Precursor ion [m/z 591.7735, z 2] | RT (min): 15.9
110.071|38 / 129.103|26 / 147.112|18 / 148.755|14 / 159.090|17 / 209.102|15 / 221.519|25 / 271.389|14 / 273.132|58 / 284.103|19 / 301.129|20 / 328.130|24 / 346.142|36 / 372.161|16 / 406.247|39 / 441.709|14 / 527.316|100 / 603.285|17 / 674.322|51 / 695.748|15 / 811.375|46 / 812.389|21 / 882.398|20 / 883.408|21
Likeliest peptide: NWAHAQNGER (strong, 90%)
PTMs: none; Chemical formula: C49H71N19O16; Precursor error: -0.1 ppm; Bond coverage: 4 of 9; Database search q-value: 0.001; Protein's organism: Streptococcus pneumoniae; Precursor neutral mass: 1181.532 Da; Order not fixed by the main ion series: N1-W2, Q6-R10
Identified fragments:
mz,ion
273.132,a2
674.322,y6
811.375,y7
110.071,immonium H
301.129,b2
284.103,b2-17
159.090,immonium W
603.285,y5
372.161,b3
209.102,int(AH)
441.709,y8^2

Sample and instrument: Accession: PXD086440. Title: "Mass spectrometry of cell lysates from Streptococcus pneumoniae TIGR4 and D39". The study covers Streptococcus pneumoniae TIGR4 and Streptococcus pneumoniae D39. Sample conditions: strain: D39; genotype: wild type; material: cell lysate; extract: size-exclusion fractions 4-5, >10 kDa, SDS-PAGE band. The protein sample was treated with trypsin for digestion. Acquisition was done on Q Exactive HF.